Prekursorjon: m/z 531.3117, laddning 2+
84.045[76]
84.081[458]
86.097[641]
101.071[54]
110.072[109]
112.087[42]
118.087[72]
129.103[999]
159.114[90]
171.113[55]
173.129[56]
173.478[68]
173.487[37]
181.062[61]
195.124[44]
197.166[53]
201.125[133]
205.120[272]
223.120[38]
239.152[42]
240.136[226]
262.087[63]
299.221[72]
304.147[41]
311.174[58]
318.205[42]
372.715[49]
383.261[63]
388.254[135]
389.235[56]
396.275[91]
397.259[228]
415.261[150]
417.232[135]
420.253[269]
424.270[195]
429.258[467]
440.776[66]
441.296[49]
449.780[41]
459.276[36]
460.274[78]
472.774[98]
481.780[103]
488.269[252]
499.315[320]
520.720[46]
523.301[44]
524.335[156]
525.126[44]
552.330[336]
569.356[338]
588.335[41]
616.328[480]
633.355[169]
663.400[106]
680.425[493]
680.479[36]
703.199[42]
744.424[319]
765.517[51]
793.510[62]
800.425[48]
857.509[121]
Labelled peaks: [(118.09, "y1 +V"), (205.12, "y2 +S"), (318.21, "y3 +I"), (304.15, "b2 +RM[Oxidation]"), (417.23, "b3 +I"), (488.27, "b4 +A"), (616.33, "b5 +Q"), (744.42, "b6 +K"), (372.72, "b6++"), (857.51, "b7 +I"), (429.26, "b7++"), (472.77, "b8++ +S"), (424.27, "b4-CH4SO"), (552.33, "b5-CH4SO"), (680.43, "b6-CH4SO"), (793.51, "b7-CH4SO"), (420.25, "b7-H2O++"), (389.24, "a3"), (460.27, "a4"), (588.34, "a5"), (499.32, "parent-CH4SO++"), (84.05, "Q-NH3 immonium"), (84.08, "K-NH3 immonium"), (86.10, "L/I immonium"), (101.07, "Q immonium"), (112.09, "R-NH3 immonium")]
Candidate: RM[Oxidation]IAQKISV
Reliability: confident, 99%
Calculated monoisotopic mass: 1060.6063 Da
Explained intensity: 56%
Cleavages seen: 7 of 8
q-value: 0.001
Protein match: Putative divalent cation/proton antiporter TMEM165 (TMEM165, Q9HC07)
Residues: 289-297
Precursor neutral mass: 1060.609 Da
Order taken from the database: R1-M2

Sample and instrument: Sample from Homo sapiens. Conditions of this sample: run type: fraction series; strain: SK-N-MC expressing HLA-A*02:01; material: cells; health: Ewing sarcoma; treatment: interferon gamma; dose: 100 IU/mL; time: 24 h; extract: HLA class I peptides (bb7.2 immunoprecipitation); fraction: 6. A protease was not used on the sample before the peptides were measured. Run on Orbitrap Fusion, fragmented with HCD.